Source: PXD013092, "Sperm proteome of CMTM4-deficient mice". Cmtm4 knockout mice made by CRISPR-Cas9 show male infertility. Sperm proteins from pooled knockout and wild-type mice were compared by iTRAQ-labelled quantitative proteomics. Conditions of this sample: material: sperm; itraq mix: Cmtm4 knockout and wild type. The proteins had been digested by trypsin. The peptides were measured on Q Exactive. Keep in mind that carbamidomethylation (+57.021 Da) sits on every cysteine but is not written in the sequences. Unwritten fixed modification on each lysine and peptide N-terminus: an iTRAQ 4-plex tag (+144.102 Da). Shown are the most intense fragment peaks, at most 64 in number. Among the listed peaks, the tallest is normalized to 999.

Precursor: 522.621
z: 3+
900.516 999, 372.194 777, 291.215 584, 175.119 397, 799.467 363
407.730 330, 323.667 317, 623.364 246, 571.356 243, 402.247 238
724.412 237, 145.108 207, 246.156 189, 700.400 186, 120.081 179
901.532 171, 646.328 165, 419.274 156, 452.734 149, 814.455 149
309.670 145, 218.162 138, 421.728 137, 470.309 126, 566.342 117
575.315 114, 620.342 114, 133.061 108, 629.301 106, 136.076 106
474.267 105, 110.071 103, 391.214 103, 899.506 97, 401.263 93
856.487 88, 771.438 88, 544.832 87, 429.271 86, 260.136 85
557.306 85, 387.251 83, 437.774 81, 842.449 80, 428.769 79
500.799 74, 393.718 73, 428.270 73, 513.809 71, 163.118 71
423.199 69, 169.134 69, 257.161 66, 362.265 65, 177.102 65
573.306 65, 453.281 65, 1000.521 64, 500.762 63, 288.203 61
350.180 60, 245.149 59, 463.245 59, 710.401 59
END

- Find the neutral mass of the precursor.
  Neutral mass: 1564.841 Da; formula: (m/z − 1.00728) × 3.

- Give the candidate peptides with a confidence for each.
  DRTEPVTGFQK
Conf.: 0.99
Runners-up: none

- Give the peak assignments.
  m/z 120.081: imm. F
m/z 145.108: intact tag
m/z 260.136: b1
m/z 291.215: y1
m/z 323.667: b4++
m/z 372.194: b5++
m/z 401.263: y2-H2O
m/z 402.247: y2-NH3
m/z 419.274: y2
m/z 421.728: b6++
m/z 463.245: b7-H2O++
m/z 500.762: b8++
m/z 566.342: y3
m/z 623.364: y4
m/z 629.301: b4-NH3
m/z 646.328: b4
m/z 724.412: y5
m/z 814.455: a6
m/z 842.449: b6
m/z 1000.521: b8